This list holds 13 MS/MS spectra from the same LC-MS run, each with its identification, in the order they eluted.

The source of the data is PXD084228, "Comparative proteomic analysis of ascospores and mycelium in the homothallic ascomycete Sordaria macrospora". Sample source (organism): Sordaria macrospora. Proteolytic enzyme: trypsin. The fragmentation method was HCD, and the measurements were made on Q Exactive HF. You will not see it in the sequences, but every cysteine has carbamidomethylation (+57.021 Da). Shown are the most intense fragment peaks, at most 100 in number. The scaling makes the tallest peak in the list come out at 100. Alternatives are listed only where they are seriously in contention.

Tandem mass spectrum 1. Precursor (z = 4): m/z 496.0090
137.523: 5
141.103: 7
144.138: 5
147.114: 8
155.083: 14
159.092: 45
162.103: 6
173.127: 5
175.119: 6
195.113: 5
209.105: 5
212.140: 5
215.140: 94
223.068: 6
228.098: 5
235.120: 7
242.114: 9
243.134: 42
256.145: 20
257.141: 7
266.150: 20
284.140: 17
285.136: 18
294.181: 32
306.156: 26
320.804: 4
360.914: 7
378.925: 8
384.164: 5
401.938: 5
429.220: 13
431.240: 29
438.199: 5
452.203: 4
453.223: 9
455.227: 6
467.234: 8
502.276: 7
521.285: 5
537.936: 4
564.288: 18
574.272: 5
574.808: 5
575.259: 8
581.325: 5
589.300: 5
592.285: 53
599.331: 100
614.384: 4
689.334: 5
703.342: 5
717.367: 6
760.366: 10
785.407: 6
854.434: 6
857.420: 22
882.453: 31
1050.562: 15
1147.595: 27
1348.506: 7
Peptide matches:
1. IEPGSVNHPPAPWPAHFK, probability 99%
PTMs: none
Order not fixed by the main ion series: I1-E2, P3-H8, P10-A11
Annotated peaks: 147.114 y1 | 294.181 y2 | 431.240 y3 | 502.276 y4 | 599.331 y5 | 785.407 y6 | 882.453 y7 | 1050.562 y9 | 1147.595 y10 | 243.134 b2 | 215.140 a2 | 155.083 int(PG) | 195.113 int(PP) | 209.105 int(AH) | 235.120 int(HP) | 242.114 int(PGS) | 256.145 int(PW-CO) | 257.141 int(HF-CO) | 266.150 int(PPA) | 284.140 int(PW) | 285.136 int(HF) | 306.156 int(PAH) | 453.223 int(PAHF) | 455.227 int(PGSVN) | 592.285 int(PGSVNH) | 159.092 immonium W

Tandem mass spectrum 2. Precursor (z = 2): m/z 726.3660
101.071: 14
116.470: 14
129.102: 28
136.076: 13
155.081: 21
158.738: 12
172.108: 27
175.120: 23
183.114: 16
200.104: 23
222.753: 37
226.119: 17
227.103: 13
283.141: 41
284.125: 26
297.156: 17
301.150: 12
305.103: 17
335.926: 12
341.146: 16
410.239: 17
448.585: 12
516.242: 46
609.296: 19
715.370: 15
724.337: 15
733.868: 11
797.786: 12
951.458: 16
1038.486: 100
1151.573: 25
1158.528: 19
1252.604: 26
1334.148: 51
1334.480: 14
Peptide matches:
1. QATISVQDEFTGR, probability 99%
PTMs: none
Order not fixed by the main ion series: Q1-A2, V6-Q7, E9-G12
Annotated peaks: 175.120 y1 | 609.296 y5 | 724.337 y6 | 951.458 y8 | 1038.486 y9 | 1151.573 y10 | 1252.604 y11 | 200.104 b2 | 301.150 b3 | 283.141 b3-H2O | 284.125 b3-NH3 | 101.071 a1 | 172.108 a2

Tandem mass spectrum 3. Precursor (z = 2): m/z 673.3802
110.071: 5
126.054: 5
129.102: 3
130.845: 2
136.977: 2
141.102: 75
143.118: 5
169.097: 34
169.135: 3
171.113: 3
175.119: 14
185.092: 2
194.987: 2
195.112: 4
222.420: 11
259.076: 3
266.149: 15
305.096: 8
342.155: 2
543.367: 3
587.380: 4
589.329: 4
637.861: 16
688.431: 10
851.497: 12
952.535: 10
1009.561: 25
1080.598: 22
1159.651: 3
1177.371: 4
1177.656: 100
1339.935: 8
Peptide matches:
1. APPAGTYTSIVLR, probability 99%
PTMs: none
Order not fixed by the main ion series: S9-L12
Annotated peaks: 175.119 y1 | 587.380 y5 | 688.431 y6 | 851.497 y7 | 952.535 y8 | 1009.561 y9 | 1080.598 y10 | 1177.656 y11 | 589.329 y11^2 | 637.861 y12^2 | 169.097 b2 | 266.149 b3 | 1159.651 y11-H2O | 141.102 a2 | 195.112 int(PP)

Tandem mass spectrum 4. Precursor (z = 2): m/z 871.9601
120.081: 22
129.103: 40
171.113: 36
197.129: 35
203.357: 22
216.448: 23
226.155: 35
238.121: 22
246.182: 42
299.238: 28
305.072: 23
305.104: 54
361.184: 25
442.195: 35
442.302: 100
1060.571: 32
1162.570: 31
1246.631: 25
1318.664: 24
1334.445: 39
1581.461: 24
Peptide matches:
1. LGAPSAGEGGGASAAFPVVK, probability 90%
PTMs: none
Order not fixed by the main ion series: L1-G2, A3-A6, G7-E8, G9-F16, P17-V18, V19-K20
Annotated peaks: 246.182 y2 | 442.302 y4 | 1060.571 y12 | 1246.631 y14 | 171.113 b2 | 129.103 y1-H2O | 442.195 int(PSAGE) | 120.081 immonium F

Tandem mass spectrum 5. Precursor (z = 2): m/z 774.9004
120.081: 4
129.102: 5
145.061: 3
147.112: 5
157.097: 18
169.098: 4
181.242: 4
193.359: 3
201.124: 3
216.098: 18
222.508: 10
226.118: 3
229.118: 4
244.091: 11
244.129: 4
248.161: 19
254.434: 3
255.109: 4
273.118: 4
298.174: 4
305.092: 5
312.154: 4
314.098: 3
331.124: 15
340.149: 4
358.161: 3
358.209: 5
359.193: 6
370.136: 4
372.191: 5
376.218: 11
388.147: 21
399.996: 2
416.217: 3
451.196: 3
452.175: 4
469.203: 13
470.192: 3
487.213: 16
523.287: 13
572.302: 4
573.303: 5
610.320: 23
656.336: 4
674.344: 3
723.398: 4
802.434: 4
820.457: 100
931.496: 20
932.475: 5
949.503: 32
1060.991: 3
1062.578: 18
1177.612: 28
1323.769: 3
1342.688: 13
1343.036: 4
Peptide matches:
1. VGSQDIEPLSFQTK, probability 99%
PTMs: none
Order not fixed by the main ion series: V1-G2
Annotated peaks: 147.112 y1 | 248.161 y2 | 376.218 y3 | 523.287 y4 | 610.320 y5 | 723.398 y6 | 820.457 y7 | 949.503 y8 | 1062.578 y9 | 1177.612 y10 | 157.097 b2 | 244.129 b3 | 372.191 b4 | 487.213 b5 | 358.209 y3-H2O | 359.193 y3-NH3 | 931.496 y8-H2O | 932.475 y8-NH3 | 226.118 b3-H2O | 469.203 b5-H2O | 470.192 b5-NH3 | 129.102 a2 | 145.061 int(GS) | 201.124 int(LS) | 216.098 int(SQ) | 229.118 int(DI) | 244.091 int(QD) | 255.109 int(GSQ-H2O) | 273.118 int(GSQ) | 298.174 int(PLS) | 331.124 int(SQD) | 340.149 int(DIE-H2O) | 358.161 int(DIE) | 388.147 int(GSQD) | 573.303 int(PLSFQ) | 120.081 immonium F

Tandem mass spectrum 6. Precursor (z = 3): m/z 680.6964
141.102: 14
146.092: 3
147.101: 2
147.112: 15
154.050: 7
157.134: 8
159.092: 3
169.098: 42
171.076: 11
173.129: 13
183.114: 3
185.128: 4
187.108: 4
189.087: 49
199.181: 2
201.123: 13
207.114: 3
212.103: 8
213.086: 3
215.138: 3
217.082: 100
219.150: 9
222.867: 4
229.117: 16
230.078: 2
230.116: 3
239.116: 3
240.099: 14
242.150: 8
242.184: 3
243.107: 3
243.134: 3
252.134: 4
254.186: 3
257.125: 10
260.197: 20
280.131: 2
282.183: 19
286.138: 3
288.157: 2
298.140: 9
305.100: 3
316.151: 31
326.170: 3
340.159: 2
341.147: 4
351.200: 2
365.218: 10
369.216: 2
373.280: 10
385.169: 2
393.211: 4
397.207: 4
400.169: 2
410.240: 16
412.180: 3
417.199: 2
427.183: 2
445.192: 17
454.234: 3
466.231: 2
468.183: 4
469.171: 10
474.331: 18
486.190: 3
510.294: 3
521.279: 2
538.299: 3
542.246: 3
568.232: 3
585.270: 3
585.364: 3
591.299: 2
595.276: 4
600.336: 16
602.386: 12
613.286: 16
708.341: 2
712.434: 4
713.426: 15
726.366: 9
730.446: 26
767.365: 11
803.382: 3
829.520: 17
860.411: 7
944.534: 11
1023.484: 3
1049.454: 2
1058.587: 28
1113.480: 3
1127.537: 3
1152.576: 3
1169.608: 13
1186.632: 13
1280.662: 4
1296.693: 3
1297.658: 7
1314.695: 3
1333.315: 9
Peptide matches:
1. SEVEPAIQQNDVQQTLLK, probability 99%
PTMs: none
Order not fixed by the main ion series: S1-E2
Annotated peaks: 147.112 y1 | 260.197 y2 | 373.280 y3 | 474.331 y4 | 602.386 y5 | 730.446 y6 | 829.520 y7 | 944.534 y8 | 1058.587 y9 | 1186.632 y10 | 1314.695 y11 | 217.082 b2 | 316.151 b3 | 445.192 b4 | 542.246 b5 | 613.286 b6 | 726.366 b7 | 585.364 y5-NH3 | 712.434 y6-H2O | 713.426 y6-NH3 | 521.279 y9-NH3^2 | 1169.608 y10-NH3 | 1296.693 y11-H2O | 1297.658 y11-NH3 | 298.140 b3-H2O | 427.183 b4-H2O | 595.276 b6-H2O | 189.087 a2 | 288.157 a3 | 417.199 a4 | 141.102 int(PA-CO) | 157.134 int(AI-CO) | 169.098 int(PA) | 185.128 int(AI) | 201.123 int(EV-CO) | 215.138 int(TL) | 229.117 int(EV) | 230.078 int(ND) | 242.150 int(IQ) | 243.107 int(QN) | 257.125 int(QQ) | 282.183 int(PAI) | 326.170 int(VEP) | 397.207 int(VEPA) | 410.240 int(PAIQ) | 538.299 int(PAIQQ)

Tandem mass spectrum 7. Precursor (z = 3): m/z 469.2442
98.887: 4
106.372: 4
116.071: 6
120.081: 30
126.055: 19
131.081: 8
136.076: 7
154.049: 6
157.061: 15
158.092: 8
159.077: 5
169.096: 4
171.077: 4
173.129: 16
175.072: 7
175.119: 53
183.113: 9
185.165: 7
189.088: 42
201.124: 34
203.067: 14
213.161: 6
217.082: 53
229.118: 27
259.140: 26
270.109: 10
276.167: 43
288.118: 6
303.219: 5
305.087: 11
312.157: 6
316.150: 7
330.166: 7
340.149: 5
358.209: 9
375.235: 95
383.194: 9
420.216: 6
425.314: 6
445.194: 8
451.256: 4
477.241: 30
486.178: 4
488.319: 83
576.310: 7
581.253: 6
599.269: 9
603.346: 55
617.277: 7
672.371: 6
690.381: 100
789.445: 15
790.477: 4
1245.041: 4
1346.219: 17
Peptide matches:
1. SELDATVSDIVTR, probability 99%
PTMs: none
Order not fixed by the main ion series: S1-E2, A5-T6
Annotated peaks: 175.119 y1 | 276.167 y2 | 375.235 y3 | 488.319 y4 | 603.346 y5 | 690.381 y6 | 789.445 y7 | 217.082 b2 | 330.166 b3 | 445.194 b4 | 617.277 b6 | 158.092 y1-NH3 | 259.140 y2-NH3 | 358.209 y3-NH3 | 672.371 y6-H2O | 312.157 b3-H2O | 599.269 b6-H2O | 189.088 a2 | 173.129 int(TV-CO) | 175.072 int(SD-CO) | 183.113 int(TV-H2O) | 185.165 int(IV-CO) | 201.124 int(TV) | 203.067 int(SD) | 213.161 int(IV) | 229.118 int(LD) | 270.109 int(DAT-H2O) | 288.118 int(DAT) | 316.150 int(SDI)

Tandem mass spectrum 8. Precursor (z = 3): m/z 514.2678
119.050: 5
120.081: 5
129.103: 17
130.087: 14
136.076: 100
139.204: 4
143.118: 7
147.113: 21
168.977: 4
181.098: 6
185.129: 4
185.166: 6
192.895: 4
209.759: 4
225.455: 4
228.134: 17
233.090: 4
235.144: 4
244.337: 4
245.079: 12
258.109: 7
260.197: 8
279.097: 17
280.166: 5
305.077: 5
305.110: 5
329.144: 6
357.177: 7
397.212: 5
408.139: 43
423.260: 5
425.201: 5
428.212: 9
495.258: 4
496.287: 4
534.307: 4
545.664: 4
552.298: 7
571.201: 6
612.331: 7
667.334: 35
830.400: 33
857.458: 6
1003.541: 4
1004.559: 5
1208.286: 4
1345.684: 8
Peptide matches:
1. VQEALAVYDEYLK, probability 99%
PTMs: none
Order not fixed by the main ion series: V1-Q2, L5-A6
Annotated peaks: 147.113 y1 | 260.197 y2 | 423.260 y3 | 552.298 y4 | 667.334 y5 | 830.400 y6 | 228.134 b2 | 357.177 b3 | 428.212 b4 | 612.331 b6 | 129.103 y1-H2O | 130.087 y1-NH3 | 185.129 int(AL) | 245.079 int(DE) | 258.109 int(QE) | 279.097 int(YD) | 329.144 int(QEA) | 408.139 int(YDE) | 571.201 int(YDEY) | 136.076 immonium Y

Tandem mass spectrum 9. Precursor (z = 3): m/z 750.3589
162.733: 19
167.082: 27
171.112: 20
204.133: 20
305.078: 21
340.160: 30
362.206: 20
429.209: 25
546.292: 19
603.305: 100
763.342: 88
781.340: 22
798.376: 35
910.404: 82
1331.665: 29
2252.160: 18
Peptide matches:
1. SGLSNPNQPPSFLFCGPSGTGK, probability 90%
PTMs: only the fixed ones
Order not fixed by the main ion series: S1-Q8, P9-L13, P17-S18, G19-T20, G21-K22
Annotated peaks: 204.133 y2 | 362.206 y4 | 546.292 y6 | 603.305 y7 | 763.342 y8 | 910.404 y9 | 798.376 b8 | 781.340 b8-NH3 | 171.112 int(GL) | 340.160 int(PNQ)

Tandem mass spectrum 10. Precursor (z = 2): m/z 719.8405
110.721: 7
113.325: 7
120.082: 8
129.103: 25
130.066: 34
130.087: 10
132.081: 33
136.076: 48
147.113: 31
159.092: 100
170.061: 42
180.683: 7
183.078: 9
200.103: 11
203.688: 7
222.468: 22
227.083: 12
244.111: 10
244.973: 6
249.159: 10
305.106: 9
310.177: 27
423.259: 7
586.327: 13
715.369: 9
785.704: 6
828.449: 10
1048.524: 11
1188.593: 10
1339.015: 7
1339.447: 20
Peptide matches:
1. WGM(ox)GYLEYLYK, probability 99%
PTMs: oxidation on M3
Order not fixed by the main ion series: W1-G2, G4-Y5
Annotated peaks: 147.113 y1 | 310.177 y2 | 423.259 y3 | 586.327 y4 | 715.369 y5 | 828.449 y6 | 1048.524 y8 | 244.111 b2 | 129.103 y1-H2O | 130.087 y1-NH3 | 1188.593 y10-CH4SO | 136.076 immonium Y | 159.092 immonium W

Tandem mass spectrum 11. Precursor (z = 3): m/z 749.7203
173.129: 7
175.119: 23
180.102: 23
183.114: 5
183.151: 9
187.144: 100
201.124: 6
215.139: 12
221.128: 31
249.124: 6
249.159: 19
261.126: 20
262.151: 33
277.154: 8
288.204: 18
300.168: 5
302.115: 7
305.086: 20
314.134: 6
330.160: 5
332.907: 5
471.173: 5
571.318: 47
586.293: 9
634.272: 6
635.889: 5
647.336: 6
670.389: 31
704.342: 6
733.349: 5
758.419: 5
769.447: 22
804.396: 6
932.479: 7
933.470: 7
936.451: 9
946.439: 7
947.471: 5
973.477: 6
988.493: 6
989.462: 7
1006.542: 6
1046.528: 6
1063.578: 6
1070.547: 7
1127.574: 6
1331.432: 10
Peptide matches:
1. IM(ox)LFSGGPATEGPGM(ox)VVGPELR, probability 90%
PTMs: oxidation on M2 and oxidation on M15
Order not fixed by the main ion series: I1-M2, L3-E11, P13-M15, G18-E20
Annotated peaks: 175.119 y1 | 288.204 y2 | 571.318 y5 | 670.389 y6 | 769.447 y7 | 1070.547 y10 | 1127.574 y11 | 261.126 b2 | 277.154 y5-H2O^2 | 704.342 b7-H2O | 973.477 b10-H2O | 302.115 int(PGM(ox))

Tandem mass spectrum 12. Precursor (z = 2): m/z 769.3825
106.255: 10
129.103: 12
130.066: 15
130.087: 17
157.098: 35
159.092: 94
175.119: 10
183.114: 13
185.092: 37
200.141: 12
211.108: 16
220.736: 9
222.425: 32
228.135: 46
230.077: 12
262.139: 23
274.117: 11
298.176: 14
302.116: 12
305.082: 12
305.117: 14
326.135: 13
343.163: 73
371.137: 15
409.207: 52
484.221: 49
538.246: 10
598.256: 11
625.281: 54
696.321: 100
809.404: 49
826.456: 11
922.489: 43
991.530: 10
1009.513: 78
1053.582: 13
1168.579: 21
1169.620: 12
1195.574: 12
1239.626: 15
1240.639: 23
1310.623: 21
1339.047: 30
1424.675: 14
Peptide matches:
1. INDWSLIASEFDK, probability 99%
PTMs: none
Order not fixed by the main ion series: D12-K13
Annotated peaks: 262.139 y2 | 409.207 y3 | 538.246 y4 | 625.281 y5 | 696.321 y6 | 809.404 y7 | 922.489 y8 | 1009.513 y9 | 1310.623 y11 | 1424.675 y12 | 228.135 b2 | 343.163 b3 | 129.103 y1-H2O | 130.087 y1-NH3 | 211.108 b2-NH3 | 326.135 b3-NH3 | 598.256 b5-H2O | 200.141 a2 | 230.077 int(ND) | 274.117 int(WS) | 302.116 int(DW) | 159.092 immonium W

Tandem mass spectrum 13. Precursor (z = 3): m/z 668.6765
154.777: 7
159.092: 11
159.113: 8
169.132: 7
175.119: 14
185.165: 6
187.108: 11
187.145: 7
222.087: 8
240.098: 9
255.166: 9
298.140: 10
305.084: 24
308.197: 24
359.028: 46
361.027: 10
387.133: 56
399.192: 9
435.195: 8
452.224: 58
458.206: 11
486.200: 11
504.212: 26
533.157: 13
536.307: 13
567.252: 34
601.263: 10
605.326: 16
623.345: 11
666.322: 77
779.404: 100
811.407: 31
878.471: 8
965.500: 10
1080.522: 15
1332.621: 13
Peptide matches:
1. EQM(ox)VPPLLDSVLVDYNR, probability 99%
PTMs: oxidation on M3
Order not fixed by the main ion series: E1-V4, P6-L7, Y15-N16
Annotated peaks: 175.119 y1 | 452.224 y3 | 567.252 y4 | 666.322 y5 | 779.404 y6 | 878.471 y7 | 965.500 y8 | 1080.522 y9 | 504.212 b4 | 601.263 b5 | 811.407 b7 | 435.195 y3-NH3 | 240.098 b2-H2O | 387.133 b3-H2O | 486.200 b4-H2O | 159.113 int(SV-CO) | 187.108 int(SV) | 308.197 int(PPL) | 536.307 int(PPLLD)